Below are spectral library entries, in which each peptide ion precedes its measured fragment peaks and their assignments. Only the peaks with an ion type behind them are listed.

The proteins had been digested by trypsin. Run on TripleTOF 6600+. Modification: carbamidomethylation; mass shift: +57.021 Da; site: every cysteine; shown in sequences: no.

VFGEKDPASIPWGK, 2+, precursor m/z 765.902
1. 120.079 ... 26 immonium F
2. 129.101 ... 57 y1-18
3. 147.111 ... 26 y1
4. 204.133 ... 78 y2
5. 219.148 ... 74 a2
6. 247.146 ... 87 b2
7. 256.146 ... 49 int. PW-28
8. 284.136 ... 38 int. PW
9. 304.166 ... 38 b3
10. 315.165 ... 19 int. GEK
11. 334.138 ... 23 int. FGE
12. 390.212 ... 87 y3
13. 430.194 ... 43 int. GEKD
14. 433.202 ... 49 b4
15. 466.226 ... 33 b9^2
16. 469.257 ... 49 y4-18
17. 487.265 ... 1000 y4
18. 561.300 ... 68 b5
19. 600.351 ... 41 y5
20. 642.832 ... 19 y12^2
21. 658.317 ... 32 b6-18
22. 676.328 ... 335 b6
23. 687.382 ... 34 y6
24. 757.397 ... 56 precursor-17^2
25. 844.420 ... 15 b8
26. 855.468 ... 183 y8
27. 931.463 ... 15 b9
28. 970.497 ... 220 y9
29. 1026.529 ... 74 b10-18
30. 1044.535 ... 262 b10
31. 1098.595 ... 57 y10
32. 1266.634 ... 11 y12-18
33. 1284.647 ... 49 y12
34. 1327.668 ... 15 b12
P(correct): 99%